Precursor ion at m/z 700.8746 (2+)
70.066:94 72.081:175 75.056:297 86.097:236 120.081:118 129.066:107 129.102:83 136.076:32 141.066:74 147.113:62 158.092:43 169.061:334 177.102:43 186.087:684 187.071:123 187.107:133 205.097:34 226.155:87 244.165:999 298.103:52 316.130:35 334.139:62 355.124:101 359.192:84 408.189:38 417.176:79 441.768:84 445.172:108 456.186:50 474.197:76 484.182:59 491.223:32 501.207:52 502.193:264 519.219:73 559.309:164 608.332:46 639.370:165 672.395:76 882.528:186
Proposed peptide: GQEGFPLLSIDPK (prob. 0.98)
PTMs: none | Molecular formula: C64H101N15O20 | Monoisotopic mass: 1399.7347 Da | Share of listed intensity explained: 78% | Backbone bonds with an ion: 7 of 12 | Organism: Cryptococcus neoformans | Precursor neutral mass: 1399.735 Da | Residues the ladder does not order: G1-Q2, E3-F5, P6-L7, S9-I10
Peak annotations: 244.165 is y2 | 186.087 is b2 | 169.061 is b2-NH3 | 502.193 is b5-NH3 | 86.097 is immonium L/I | 882.528 is y8 | 639.370 is internal PLLSID | 559.309 is y5 | 187.071 is internal EG | 120.081 is immonium F | 355.124 is b4-NH3 | 70.066 is immonium P | 226.155 is y2-H2O | 359.192 is y3 | 441.768 is y8++ | 129.102 is y1-H2O | 672.395 is y6 | 519.219 is b5 | 147.113 is y1 | 334.139 is internal EGF | 298.103 is b3-NH3 | 501.207 is b5-H2O | 608.332 is y11++ | 177.102 is internal GF-CO | 158.092 is a2 | 316.130 is internal EGF-H2O | 205.097 is internal GF | 491.223 is a5

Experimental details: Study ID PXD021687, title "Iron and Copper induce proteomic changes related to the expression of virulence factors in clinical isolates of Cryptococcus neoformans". The sample was obtained from Cryptococcus neoformans VNI. Conditions of this sample: strain: clinical isolate 2807 (VNI); material: cytoplasmic protein extract of yeast cells; medium: minimal medium. enzyme=trypsin. The peptides were measured on Q Exactive HF.